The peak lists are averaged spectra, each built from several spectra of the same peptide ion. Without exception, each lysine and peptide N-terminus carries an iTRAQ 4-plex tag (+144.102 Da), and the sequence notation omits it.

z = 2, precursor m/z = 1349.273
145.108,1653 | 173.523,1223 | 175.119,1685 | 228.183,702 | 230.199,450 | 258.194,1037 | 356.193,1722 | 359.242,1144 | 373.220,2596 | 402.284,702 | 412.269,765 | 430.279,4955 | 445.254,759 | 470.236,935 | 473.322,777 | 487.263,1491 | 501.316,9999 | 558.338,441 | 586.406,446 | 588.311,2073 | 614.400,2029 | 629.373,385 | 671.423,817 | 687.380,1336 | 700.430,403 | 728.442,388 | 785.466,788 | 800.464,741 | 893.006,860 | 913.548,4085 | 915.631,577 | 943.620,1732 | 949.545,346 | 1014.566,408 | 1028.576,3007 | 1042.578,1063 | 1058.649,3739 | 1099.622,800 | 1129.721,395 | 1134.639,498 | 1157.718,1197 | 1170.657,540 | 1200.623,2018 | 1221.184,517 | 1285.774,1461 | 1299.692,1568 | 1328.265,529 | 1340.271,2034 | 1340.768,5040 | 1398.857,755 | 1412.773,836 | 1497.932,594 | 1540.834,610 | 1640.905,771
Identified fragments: y1 +R = 175.119, y3 +PT = 373.220, y4 +N = 487.263, y5 +T = 588.311, y6 +V = 687.380, y7 +L = 800.464, y8 +L = 913.548, y9 +D = 1028.576, y11 +GD = 1200.623, y12 +V = 1299.692, y13 +I = 1412.773, y14 +Q = 1540.834, y18^2 = 1042.578, y20^2 +AI = 1134.639, b1 +L = 258.194, b2 +T = 359.242, b3 +A = 430.279, b4 +A = 501.316, b5 +I = 614.400, b6 +G = 671.423, b7 +K = 943.620, b8 +D = 1058.649, b9 +V = 1157.718, b10 +Q = 1285.774, b11 +I = 1398.857, b12 +V = 1497.932, b15^2 +GDD = 893.006, b16^2 +L = 949.545, y3-NH3 = 356.193, y4-NH3 = 470.236, b3-H2O = 412.269, a1 = 230.199, a3 = 402.284, a4 = 473.322, a5 = 586.406, a7 = 915.631, a9 = 1129.721, p-H2O^2 = 1340.271, p-NH3^2 = 1340.768, int(GKD) = 445.254, int(IGKD) = 558.338, intact tag = 145.108
Potential peptides:
- LTAAIGKDVQIVGDDLLVTNPTR (confidence 99%)
Mods: only the fixed ones | Formula: C113[13C]6H205N31[15N]2O37 | Theoretical neutral mass: 2696.5316 Da | Cleavages seen: 20 of 22 | Source protein: Enolase (ENO, Q8IJN7) | Protein's organism: Plasmodium falciparum

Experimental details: The sample was obtained from Plasmodium falciparum. Dissociation method: HCD.